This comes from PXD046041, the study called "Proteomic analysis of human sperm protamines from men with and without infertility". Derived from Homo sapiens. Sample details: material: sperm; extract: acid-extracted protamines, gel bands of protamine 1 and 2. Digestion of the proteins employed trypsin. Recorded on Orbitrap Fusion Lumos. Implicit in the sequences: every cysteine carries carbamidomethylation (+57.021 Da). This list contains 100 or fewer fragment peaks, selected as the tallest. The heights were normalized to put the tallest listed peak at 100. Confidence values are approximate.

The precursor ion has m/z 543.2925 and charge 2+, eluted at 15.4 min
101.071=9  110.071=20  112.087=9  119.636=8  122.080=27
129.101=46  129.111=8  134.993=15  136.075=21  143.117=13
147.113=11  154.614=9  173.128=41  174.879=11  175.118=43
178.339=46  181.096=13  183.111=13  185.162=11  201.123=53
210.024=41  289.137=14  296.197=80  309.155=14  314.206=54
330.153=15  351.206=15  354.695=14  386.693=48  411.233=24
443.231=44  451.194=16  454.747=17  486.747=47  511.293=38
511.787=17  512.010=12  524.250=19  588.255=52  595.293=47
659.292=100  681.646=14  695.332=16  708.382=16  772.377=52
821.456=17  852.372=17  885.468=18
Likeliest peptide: LSLLAHM[+15.9949]ER - 99%
Calculated monoisotopic mass: 1084.5699 Da | Cleavages seen: 7 of 8 | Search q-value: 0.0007 | Measured neutral mass: 1084.570 Da | Residues the ladder does not order: M7-E8
Assignments: imm H at 110.071, imm R-NH3 at 112.087, a2 at 173.128, y1 at 175.118, b2-H2O at 183.111, b2 at 201.123, b3-H2O at 296.197, b3 at 314.206, y5^2 at 330.153, y6-CH4SO^2 at 354.695, y6^2 at 386.693, y7-CH4SO^2 at 411.233, y7^2 at 443.231, y3 at 451.194, y8^2 at 486.747, p-CH4SO^2 at 511.293, y4 at 588.255, y5-CH4SO at 595.293, y5 at 659.292, y6-CH4SO at 708.382, y6 at 772.377, y7-CH4SO at 821.456, y7 at 885.468